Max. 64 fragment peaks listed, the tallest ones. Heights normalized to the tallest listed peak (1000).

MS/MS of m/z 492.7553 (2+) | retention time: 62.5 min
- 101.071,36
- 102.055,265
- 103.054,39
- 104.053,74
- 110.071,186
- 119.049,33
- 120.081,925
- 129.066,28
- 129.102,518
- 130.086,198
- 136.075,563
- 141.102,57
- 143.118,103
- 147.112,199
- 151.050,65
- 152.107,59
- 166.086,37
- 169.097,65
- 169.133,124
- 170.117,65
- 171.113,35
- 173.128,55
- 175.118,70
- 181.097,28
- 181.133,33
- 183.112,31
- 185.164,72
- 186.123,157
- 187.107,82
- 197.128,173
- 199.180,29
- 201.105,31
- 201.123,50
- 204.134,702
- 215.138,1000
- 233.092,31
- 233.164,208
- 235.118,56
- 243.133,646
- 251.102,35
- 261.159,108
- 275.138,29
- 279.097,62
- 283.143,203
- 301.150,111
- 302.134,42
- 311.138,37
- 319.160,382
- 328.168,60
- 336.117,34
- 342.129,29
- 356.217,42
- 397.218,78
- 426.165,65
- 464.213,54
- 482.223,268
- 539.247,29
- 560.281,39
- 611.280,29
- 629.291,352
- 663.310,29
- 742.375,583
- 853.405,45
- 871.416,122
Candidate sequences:
1. LEIFYDGK [high, 99%]
Elemental formula: C47H69N9O14
Monoisotopic mass: 983.4964 Da
Precursor mass error: -0.4 ppm
Share of listed intensity explained: 81%
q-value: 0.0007
Protein: NADH-ubiquinone oxidoreductase 75 kDa subunit, mitochondrial (Bma-nuo-5, A0A0K0JNQ8)
Residues: 167-174
Species: Brugia malayi
Measured neutral mass: 983.496 Da
Residues whose order the peaks leave open: none
Identified fragments: 215.138 (a2+); 120.081 (imm. F); 204.134 (y2+); 243.133 (b2+); 742.375 (y6+); 136.075 (imm. Y); 129.102 (y1-H2O+); 319.160 (y3+); 629.291 (y5+); 482.223 (y4+); 102.055 (imm. E); 233.164 (internal-IF-CO); 283.143 (internal-FY-CO); 147.112 (y1+); 130.086 (y1-NH3+); 186.123 (y2-H2O+); 871.416 (y7+); 301.150 (y3-H2O+); 261.159 (internal-IF); 187.107 (y2-NH3+); 426.165 (internal-FYD); 279.097 (internal-YD); 464.213 (y4-H2O+); 853.405 (y7-H2O+); 356.217 (b3+); 302.134 (y3-NH3+); 311.138 (internal-FY); 251.102 (internal-YD-CO); 336.117 (internal-YDG); 539.247 (internal-IFYD); 611.280 (y5-H2O+)

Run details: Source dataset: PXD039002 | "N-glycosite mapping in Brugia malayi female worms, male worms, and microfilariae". The specimen is from Brugia malayi. Conditions of this sample: material: microfilariae; time: microfilariae; treatment: PNGase F deglycosylation in 18O water; extract: total tryptic peptides (no enrichment). The peptides come from proteins digested with trypsin. Instrument used: Q Exactive. Fragmentation used: HCD.